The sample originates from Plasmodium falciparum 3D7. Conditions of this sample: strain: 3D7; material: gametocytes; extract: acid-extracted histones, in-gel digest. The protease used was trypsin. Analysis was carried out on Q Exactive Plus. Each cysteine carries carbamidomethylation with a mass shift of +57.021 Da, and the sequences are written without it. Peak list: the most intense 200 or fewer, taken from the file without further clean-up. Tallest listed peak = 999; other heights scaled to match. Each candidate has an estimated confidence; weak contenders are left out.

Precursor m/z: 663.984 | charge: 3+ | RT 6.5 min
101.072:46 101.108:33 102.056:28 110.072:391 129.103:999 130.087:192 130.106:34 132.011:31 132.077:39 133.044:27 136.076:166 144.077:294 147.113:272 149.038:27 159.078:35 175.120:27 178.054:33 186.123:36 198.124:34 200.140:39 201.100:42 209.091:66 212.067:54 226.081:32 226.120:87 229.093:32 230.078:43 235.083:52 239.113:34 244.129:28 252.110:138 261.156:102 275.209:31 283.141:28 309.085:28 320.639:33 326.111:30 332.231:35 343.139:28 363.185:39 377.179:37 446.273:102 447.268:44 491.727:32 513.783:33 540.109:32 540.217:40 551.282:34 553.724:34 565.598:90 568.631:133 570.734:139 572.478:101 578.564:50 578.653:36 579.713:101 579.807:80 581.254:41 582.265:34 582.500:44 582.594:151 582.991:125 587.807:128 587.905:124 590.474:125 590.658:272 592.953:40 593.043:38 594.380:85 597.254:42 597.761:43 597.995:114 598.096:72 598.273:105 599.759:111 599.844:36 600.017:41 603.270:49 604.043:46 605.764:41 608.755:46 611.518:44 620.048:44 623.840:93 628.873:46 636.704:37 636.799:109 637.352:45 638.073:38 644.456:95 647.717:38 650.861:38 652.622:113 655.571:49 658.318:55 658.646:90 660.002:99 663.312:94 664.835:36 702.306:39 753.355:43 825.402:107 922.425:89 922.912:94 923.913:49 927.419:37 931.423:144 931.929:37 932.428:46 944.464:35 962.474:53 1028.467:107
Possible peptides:
* KNQNVCFHHTYDNGKK (confidence 99%)
Modifications: only the fixed ones
Elemental formula: C85H128N28O26S
Calculated mass: 1988.9275 Da
Share of listed intensity explained: 36%
Backbone bonds with an ion: 8 of 15
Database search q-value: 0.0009
Order not fixed by the main ion series: N2-N4, V5-H8, T10-D12
Peak identities: 101.072 (imm. Q), 101.108 (a1), 110.072 (imm. H), 129.103 (y1-H2O), 130.087 (y1-NH3), 130.106 (y1-H2O 13C), 133.044 (imm. C(cam)), 136.076 (imm. Y), 147.113 (y1), 226.120 (b2-NH3), 275.209 (y2), 332.231 (y3), 446.273 (y4), 658.318 (precursor-NH3+++), 753.355 (y12++), 825.402 (y7), 922.425 (b15++), 922.912 (y15-NH3++), 931.423 (y15++), 931.929 (y15++ 13C), 932.428 (y15++ 13C2), 944.464 (y8-H2O), 962.474 (y8), 1028.467 (b8)